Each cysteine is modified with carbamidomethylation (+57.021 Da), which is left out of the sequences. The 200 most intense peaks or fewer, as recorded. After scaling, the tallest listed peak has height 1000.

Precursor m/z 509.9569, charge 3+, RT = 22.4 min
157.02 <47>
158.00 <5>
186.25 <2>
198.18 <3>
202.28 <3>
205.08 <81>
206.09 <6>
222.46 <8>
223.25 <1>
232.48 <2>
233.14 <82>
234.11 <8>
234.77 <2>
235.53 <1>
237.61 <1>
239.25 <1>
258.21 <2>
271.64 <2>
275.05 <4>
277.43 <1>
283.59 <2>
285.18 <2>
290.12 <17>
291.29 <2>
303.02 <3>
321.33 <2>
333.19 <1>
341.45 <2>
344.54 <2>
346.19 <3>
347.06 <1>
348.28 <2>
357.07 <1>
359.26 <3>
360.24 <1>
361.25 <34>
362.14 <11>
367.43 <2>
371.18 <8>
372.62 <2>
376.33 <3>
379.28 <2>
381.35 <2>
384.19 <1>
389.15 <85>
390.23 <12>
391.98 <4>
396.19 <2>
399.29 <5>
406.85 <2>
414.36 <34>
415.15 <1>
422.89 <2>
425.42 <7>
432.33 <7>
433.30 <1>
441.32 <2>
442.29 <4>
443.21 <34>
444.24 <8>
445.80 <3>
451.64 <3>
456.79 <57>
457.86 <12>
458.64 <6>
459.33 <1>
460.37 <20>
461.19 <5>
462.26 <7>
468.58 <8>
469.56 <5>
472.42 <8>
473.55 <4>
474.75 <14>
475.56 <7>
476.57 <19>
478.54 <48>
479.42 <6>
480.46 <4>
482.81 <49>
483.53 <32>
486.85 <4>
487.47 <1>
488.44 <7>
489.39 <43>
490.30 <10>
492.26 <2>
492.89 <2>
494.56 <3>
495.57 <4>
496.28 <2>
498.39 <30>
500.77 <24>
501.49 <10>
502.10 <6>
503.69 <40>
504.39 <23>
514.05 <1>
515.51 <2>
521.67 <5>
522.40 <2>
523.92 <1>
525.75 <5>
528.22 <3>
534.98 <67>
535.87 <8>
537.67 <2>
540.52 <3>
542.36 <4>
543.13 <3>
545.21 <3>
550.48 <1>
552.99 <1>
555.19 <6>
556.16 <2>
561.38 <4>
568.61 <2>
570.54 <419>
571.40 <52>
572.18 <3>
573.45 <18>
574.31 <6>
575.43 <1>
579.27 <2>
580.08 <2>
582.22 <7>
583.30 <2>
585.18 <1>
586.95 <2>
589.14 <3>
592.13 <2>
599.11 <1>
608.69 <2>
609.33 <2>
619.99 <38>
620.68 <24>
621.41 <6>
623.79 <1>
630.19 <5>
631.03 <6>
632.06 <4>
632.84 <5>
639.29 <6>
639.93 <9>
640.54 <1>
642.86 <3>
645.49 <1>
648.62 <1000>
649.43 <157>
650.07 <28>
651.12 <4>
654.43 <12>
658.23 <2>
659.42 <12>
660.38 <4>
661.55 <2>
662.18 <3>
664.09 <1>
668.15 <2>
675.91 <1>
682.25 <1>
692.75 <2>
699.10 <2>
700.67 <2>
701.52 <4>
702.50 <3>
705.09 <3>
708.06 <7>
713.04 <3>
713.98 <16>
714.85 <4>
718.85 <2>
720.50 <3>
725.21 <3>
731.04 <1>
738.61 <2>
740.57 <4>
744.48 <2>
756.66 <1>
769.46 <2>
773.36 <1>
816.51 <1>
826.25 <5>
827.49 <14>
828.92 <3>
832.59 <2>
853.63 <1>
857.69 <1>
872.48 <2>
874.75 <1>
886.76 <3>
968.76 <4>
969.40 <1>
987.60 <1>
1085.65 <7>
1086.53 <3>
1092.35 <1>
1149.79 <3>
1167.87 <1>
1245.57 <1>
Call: TMGVAIKPSTVPAAGK, very high, 99%
Chemical formula: C67H118N18O20S
Calculated monoisotopic mass: 1526.8490 Da
Share of listed intensity explained: 58%
Backbone bonds with an ion: 6 of 15
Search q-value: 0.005
Neutral mass: 1526.849 Da
Annotated peaks:
m/z 648.62: y14++
m/z 570.54: y12++
m/z 389.15: b4
m/z 233.14: b2
m/z 205.08: a2
m/z 478.54: y10++
m/z 619.99: y13++
m/z 414.36: y9++
m/z 361.25: a4
m/z 460.37: b5
m/z 390.23: b4 13C
m/z 461.19: b5 13C

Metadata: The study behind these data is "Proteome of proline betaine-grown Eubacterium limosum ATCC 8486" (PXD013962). The sample was taken from Eubacterium limosum. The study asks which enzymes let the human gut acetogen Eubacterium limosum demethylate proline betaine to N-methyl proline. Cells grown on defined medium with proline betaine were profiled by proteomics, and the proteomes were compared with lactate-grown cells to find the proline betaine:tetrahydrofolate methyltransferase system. Recorded for this sample: strain: ATCC 8486; material: cells; medium: defined medium with 50 mM proline betaine; treatment: growth substrate proline betaine. Digestion of the proteins employed trypsin. Note that the instrument was Orbitrap Fusion. The fragment scans are low resolution (about ±0.5 m/z).